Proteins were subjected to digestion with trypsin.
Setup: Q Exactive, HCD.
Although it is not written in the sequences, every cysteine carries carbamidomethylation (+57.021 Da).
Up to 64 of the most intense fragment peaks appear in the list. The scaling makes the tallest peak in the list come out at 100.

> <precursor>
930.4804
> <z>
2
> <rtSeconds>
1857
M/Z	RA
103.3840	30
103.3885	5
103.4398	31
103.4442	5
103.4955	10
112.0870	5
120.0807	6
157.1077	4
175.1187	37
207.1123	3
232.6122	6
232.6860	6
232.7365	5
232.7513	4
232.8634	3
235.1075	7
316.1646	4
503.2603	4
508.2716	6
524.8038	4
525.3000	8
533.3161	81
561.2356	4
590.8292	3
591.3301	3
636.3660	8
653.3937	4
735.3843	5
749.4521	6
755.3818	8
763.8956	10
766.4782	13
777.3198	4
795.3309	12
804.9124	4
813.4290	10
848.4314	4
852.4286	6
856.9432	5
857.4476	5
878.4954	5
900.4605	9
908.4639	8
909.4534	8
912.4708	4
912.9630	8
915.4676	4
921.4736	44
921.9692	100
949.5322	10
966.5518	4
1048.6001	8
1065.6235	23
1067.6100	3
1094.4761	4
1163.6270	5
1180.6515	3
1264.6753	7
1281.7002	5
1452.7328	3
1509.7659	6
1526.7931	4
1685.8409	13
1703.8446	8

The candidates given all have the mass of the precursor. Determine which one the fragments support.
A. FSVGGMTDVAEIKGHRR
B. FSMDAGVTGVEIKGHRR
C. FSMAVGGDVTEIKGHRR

Option A: FSVGGMTDVAEIKGHRR.

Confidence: 99%
Fragment matches: immonium R-NH3 (112.0870); immonium F (120.0807); y1-H2O (157.1077); y1 (175.1187); a2 (207.1123); b2 (235.1075); b3-H2O (316.1646); y4-NH3 (508.2716); y9-NH3²⁺ (524.8038); y4 (525.3000); y9²⁺ (533.3161); y10²⁺ (590.8292); y10²⁺ M+1 (591.3301); y5-NH3 (636.3660); y5 (653.3937); y13²⁺ (735.3843); y6-NH3 (749.4521); y14-NH3²⁺ (755.3818); y14²⁺ (763.8956); y6 (766.4782); b8-H2O (777.3198); b8 (795.3309); y15-NH3²⁺ (804.9124); y15²⁺ (813.4290); y16-NH3²⁺ (848.4314); y16²⁺ (856.9432); y16²⁺ M+1 (857.4476); y7-NH3 (878.4954); prec-H2O²⁺ (921.4736); prec-NH3²⁺ (921.9692); y8-NH3 (949.5322); y8 (966.5518); y9-NH3 (1048.6001); y9 (1065.6235); b11 (1094.4761); y10-NH3 (1163.6270); y10 (1180.6515); y11-NH3 (1264.6753); y11 (1281.7002); y13-NH3 (1452.7328); y14-NH3 (1509.7659); y14 (1526.7931); b16 (1685.8409)